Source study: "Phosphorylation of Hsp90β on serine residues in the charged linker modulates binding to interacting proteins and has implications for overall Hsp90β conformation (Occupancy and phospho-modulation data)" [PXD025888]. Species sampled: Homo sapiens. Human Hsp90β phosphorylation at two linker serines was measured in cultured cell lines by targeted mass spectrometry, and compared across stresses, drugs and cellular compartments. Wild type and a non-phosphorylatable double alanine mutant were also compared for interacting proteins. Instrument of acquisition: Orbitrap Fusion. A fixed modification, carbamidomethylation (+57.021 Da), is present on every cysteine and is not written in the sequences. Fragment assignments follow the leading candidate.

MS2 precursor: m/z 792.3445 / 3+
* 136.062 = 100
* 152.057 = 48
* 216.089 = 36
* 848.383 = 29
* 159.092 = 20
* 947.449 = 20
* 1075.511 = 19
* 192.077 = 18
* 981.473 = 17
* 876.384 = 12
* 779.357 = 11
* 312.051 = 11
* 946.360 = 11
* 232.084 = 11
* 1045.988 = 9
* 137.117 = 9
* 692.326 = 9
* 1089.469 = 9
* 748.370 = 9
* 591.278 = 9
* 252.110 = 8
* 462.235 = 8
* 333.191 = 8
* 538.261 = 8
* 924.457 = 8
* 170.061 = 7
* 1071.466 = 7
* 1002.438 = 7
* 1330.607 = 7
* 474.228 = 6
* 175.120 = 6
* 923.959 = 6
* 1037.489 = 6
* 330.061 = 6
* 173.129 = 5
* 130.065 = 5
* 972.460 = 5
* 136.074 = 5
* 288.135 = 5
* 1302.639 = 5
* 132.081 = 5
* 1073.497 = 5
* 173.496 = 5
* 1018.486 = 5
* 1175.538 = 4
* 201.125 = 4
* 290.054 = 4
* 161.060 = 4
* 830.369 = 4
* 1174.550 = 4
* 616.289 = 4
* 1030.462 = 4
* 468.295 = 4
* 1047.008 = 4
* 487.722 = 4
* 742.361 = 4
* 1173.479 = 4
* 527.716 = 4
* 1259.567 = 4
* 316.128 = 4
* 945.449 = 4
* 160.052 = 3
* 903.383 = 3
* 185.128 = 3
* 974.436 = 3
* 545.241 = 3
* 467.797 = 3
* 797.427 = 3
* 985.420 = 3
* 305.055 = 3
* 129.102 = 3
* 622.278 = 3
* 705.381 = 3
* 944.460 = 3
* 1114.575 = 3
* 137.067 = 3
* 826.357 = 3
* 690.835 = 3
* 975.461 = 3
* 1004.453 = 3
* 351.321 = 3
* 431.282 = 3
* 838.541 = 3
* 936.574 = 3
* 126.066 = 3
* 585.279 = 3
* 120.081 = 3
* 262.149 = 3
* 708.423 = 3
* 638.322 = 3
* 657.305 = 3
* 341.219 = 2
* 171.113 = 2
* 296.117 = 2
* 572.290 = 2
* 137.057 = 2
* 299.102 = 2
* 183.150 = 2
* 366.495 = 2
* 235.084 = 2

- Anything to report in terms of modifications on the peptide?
  Yes. Present: phosphorylation on S15.

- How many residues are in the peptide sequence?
  The peptide has 22 residues.

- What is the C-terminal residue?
  That is arginine (R).

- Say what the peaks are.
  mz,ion
175.120,y1+ +R
262.149,y2+ +S
333.191,y3+ +A
462.235,y4+ +E
591.278,y5+ +E
692.326,y6+ +T
779.357,y7+ +S
946.360,y8+ +S(ph)
1173.479,y11+ +GAV
1030.462,y20++
316.128,b2+ +WE
903.383,b8+
1002.438,b9+ +V
1089.469,b10+ +S
545.241,b10++
1259.567,b12+ +LG
1330.607,b13+ +A
848.383,y8-H3PO4+
947.449,y9-H3PO4+
474.228,y9-H3PO4++
1018.486,y10-H3PO4+
1075.511,y11-H3PO4+
538.261,y11-H3PO4++
638.322,y13-H3PO4++
923.959,y19-H3PO4++
981.473,y20-H3PO4++
1045.988,y21-H3PO4++
985.420,b9-NH3+
1071.466,b10-H2O+
657.305,b13-NH3++
288.135,a2+
974.436,a9+
341.219,int. LGAV
159.092,Imm-W
924.457,y19-H3PO4++ isotope

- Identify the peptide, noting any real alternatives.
  WEDGSRDGVSLGAVS(ph)STEEASR, probability 95%